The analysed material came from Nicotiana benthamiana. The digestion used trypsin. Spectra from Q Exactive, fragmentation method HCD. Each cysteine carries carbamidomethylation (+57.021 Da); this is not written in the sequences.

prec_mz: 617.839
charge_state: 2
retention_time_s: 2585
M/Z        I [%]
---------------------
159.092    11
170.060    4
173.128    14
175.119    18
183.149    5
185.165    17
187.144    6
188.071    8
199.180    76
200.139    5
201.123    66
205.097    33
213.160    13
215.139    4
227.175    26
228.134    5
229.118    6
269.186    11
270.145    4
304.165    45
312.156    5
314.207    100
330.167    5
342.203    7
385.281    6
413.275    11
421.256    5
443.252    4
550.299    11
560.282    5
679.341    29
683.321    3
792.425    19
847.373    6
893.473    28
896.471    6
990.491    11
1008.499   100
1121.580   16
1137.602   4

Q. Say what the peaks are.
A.
175.12 → y(1) +R
421.26 → y(3) +FV
550.30 → y(4) +E
679.34 → y(5) +E
792.43 → y(6) +L
893.47 → y(7) +T
1008.50 → y(8) +D
1121.58 → y(9) +L
227.18 → b(2) +LL
342.20 → b(3) +D
443.25 → b(4) +T
990.49 → y(8)-H2O
199.18 → a(2)
314.21 → a(3)
187.14 → int TL-CO
201.12 → int LD-CO
215.14 → int TL
229.12 → int LD
312.16 → int LDT-H2O
330.17 → int LDT

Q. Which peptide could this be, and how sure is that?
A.
1. LLDTLEEFVR, 99%

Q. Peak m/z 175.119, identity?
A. That's y(1) at m/z 175.119, in other words the last residue (R), charge 1+.

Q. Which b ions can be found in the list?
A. b2, b3 and b4.

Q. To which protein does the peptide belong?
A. Clathrin assembly protein At2g25430 (LOC104211728, A0A1U7UY85, Nicotiana sylvestris), residues 343 to 352 (not unique: other genes encoding it, 1).

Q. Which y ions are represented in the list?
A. y1, y3, y4, y5, y6, y7, y8 and y9.